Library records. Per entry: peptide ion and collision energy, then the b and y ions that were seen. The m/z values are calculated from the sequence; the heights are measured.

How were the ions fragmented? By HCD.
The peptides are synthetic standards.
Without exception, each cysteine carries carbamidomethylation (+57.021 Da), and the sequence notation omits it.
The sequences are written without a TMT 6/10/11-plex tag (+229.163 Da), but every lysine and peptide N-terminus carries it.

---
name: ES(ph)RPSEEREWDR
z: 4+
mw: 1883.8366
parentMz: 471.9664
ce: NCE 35
mzs: [175.119,290.146,341.660,359.213,381.188,401.851,445.709,453.885,476.225,510.231,553.747,602.273,605.268]
intensities: [929,140,60,210,160,100,869,80,260,110,280,999,160]
ion: ["y1","y2","b3++","b1","y5++","y9+++","y6++","y10+++","y3","y7++","y8++","y9++","y4"]

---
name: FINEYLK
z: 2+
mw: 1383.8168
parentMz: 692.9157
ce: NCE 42
mzs: [376.276,377.239,489.360,490.323,604.366,652.423,733.408,781.466,895.509,896.472,1008.593,1009.556]
intensities: [699,999,300,240,230,210,360,80,120,200,60,70]
ion: ["y1","b1","y2","b2","b3","y3","b4","y4","y5","b5","y6","b6"]

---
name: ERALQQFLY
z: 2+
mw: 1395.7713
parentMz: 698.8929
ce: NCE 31
mzs: [182.081,295.165,350.221,359.213,414.250,478.280,515.314,551.814,586.351,608.356,827.494,955.552,1038.573,1102.621,1215.705]
intensities: [50,80,20,20,80,509,20,999,50,779,100,180,30,180,30]
ion: ["y1","y2","b4++","b1","b5++","b6++","b2","b7++","b3","b8++","b5","b6","y8","b7","b8"]

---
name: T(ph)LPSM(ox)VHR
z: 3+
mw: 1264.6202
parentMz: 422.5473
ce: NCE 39
mzs: [156.593,175.119,206.127,279.644,312.178,323.160,371.687,411.184,411.246,524.268,558.282,645.314,708.353,742.366]
intensities: [130,999,40,30,659,20,50,739,639,360,120,200,30,30]
ion: ["y2++","y1","y3++","y4++","y2","y5++","y6++","b1","y3","b2","y4","y5","b4","y6"]

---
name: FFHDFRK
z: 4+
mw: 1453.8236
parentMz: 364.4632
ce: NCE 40
mzs: [266.692,311.182,331.187,340.226,376.276,377.239,388.700,397.740,466.269,524.307,539.803,776.393,923.461]
intensities: [30,20,20,450,290,999,50,100,50,400,20,30,10]
ion: ["y2++","y5+++","b3++","y3++","y1","b1","b4++","y4++","y5++","b2","y6++","b4","b5"]

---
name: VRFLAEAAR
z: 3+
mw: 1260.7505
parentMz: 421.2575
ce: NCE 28
mzs: [175.119,243.174,246.156,316.708,317.193,329.239,373.250,408.768,446.236,473.290,508.808,517.273,544.327,630.357,777.425,1016.609]
intensities: [679,569,70,120,519,60,120,130,669,619,949,929,999,210,160,40]
ion: ["y1","b2++","y2","b3++","y3","b1","b4++","b5++","y4","b6++","b7++","y5","b8++","y6","y7","b7"]

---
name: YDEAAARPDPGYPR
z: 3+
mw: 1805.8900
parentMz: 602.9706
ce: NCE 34
mzs: [175.119,272.172,295.158,393.234,503.761,508.260,585.804,589.309,609.801,637.303,650.326,686.838,708.340,768.370,779.377,801.389,816.896,850.414]
intensities: [30,20,10,10,80,70,20,829,999,60,30,40,50,50,50,40,10,20]
ion: ["y1","y2","y5++","b1","b7++","b2","y11++","y5","b9++","b3","y12++","b11++","b4","b12++","b5","y7","b13++","b6"]

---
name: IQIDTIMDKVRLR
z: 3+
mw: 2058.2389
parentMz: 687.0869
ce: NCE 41
mzs: [175.119,288.203,343.254,450.819,471.313,508.332,543.373,573.853,584.397,630.395,680.918,699.424,738.432,758.944,794.974,800.472,808.478,859.003,886.529,900.630,913.556,943.071,1159.623]
intensities: [871,256,922,897,819,26,26,51,230,77,666,999,77,77,102,333,51,128,77,128,179,410,205]
ion: ["y1","y2","b1","y5++","b2","y6++","y4","y7++","b3","y8++","y9++","b4","y10++","b9++","y11++","b5","b10++","y12++","b11++","y5","b6","b12++","b8"]

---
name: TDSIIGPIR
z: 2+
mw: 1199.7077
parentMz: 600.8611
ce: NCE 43
mzs: [175.119,288.203,331.218,385.256,442.277,446.245,533.277,555.361,646.361,668.445,755.477,759.445,816.466,870.504,913.519]
intensities: [939,30,150,100,270,729,869,210,959,90,999,310,529,120,30]
ion: ["y1","y2","b1","y3","y4","b2","b3","y5","b4","y6","y7","b5","b6","y8","b7"]

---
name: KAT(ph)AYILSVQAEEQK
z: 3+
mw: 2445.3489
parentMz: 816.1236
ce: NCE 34
mzs: [294.218,329.736,376.276,420.243,455.762,481.261,504.334,537.293,593.836,633.377,650.378,658.465,693.894,743.428,762.419,807.457,833.457,842.976,907.497,961.515,1060.584,1073.580,1147.616,1260.700,1299.748,1373.784]
intensities: [90,110,759,250,100,70,589,789,999,599,719,50,90,50,769,420,949,100,50,539,210,30,360,190,30,70]
ion: ["b1++","b2++","y1","b3++","b4++","y6++","y2","b5++","b6++","y3","b7++","b2","b8++","b9++","y4","b10++","y5","b11++","b12++","y6","y7","b5","y8","y9","b7","y10"]